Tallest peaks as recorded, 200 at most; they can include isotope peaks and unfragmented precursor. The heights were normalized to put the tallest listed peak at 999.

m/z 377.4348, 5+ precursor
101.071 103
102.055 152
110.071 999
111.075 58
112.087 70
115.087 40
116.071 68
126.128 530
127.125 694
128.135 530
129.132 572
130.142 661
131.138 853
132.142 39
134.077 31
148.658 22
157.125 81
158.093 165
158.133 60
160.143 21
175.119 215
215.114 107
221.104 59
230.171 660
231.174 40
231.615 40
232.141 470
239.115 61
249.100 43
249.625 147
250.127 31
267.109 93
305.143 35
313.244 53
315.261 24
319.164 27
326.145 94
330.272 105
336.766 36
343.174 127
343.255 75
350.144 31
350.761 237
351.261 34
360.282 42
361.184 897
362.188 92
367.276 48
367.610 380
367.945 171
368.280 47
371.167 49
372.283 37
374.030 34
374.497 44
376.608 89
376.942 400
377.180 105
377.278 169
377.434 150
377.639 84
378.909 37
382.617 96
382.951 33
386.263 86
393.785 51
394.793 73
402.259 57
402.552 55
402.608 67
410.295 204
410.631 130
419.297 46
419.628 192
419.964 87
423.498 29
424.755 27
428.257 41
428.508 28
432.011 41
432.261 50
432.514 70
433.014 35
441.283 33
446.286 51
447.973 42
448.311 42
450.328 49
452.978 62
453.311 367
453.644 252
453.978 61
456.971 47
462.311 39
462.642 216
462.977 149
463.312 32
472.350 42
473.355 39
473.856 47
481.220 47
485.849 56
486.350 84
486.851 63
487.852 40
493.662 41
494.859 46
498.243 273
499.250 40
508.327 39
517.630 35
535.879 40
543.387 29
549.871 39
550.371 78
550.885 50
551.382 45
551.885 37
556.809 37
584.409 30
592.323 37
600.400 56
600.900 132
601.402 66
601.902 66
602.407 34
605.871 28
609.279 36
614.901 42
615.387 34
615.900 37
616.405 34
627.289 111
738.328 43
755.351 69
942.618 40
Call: (+229.16)-LK(+229.16)AK(+229.16)QEHEGR
Confidence: 0.99
Competing matches: none in contention
Modified residues: a TMT 6/10/11-plex tag on the N-terminus, a TMT 6/10/11-plex tag on K2 and a TMT 6/10/11-plex tag on K4 | Elemental formula: C74[13C]12H146N21[15N]3O22 | Share of listed intensity explained: 63% | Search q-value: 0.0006 | Observed mass: 1882.138 Da
Ions assigned:
m/z 175.119: y1
m/z 232.141: y2
m/z 361.184: y3
m/z 498.243: y4
m/z 249.625: y4 2+
m/z 627.289: y5
m/z 755.351: y6
m/z 556.809: y7 2+
m/z 592.323: y8 2+
m/z 343.255: b1
m/z 350.761: b2 2+
m/z 419.628: b5 3+
m/z 462.642: b6 3+
m/z 508.327: b7 3+
m/z 158.093: y1-NH3
m/z 215.114: y2-NH3
m/z 343.174: y3-H2O
m/z 481.220: y4-NH3
m/z 609.279: y5-H2O
m/z 305.143: y5-H2O 2+
m/z 315.261: a1
m/z 374.030: p-NH3 5+
m/z 377.434: p 5+
m/z 239.115: internal EH-CO
m/z 249.100: internal EH-H2O
m/z 267.109: internal EH
m/z 101.071: imm(Q)
m/z 102.055: imm(E)
m/z 110.071: imm(H)
m/z 112.087: imm(R-NH3)
m/z 230.171: tag ion
m/z 126.128: reporter ion
m/z 127.125: reporter ion
m/z 128.135: reporter ion
m/z 129.132: reporter ion
m/z 130.142: reporter ion
m/z 131.138: reporter ion
m/z 111.075: imm(H) M+1
m/z 132.142: reporter ion M+1
m/z 231.174: tag ion M+1
m/z 250.127: y4 2+ M+1
m/z 351.261: b2 2+ M+1
m/z 362.188: y3 M+1
m/z 377.639: p 5+ M+1
m/z 419.964: b5 3+ M+1
m/z 462.977: b6 3+ M+1
m/z 463.312: b6 3+ M+2
m/z 499.250: y4 M+1

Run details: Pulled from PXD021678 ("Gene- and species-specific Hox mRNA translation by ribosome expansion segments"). Sample origin: Mus musculus. Recorded for this sample: strain: C3H/10T1/2; material: cell lysate; extract: 4xS1m aptamer RNA pulldown, RNase A eluate. Digest: trypsin. Acquisition: HCD on LTQ Orbitrap Elite.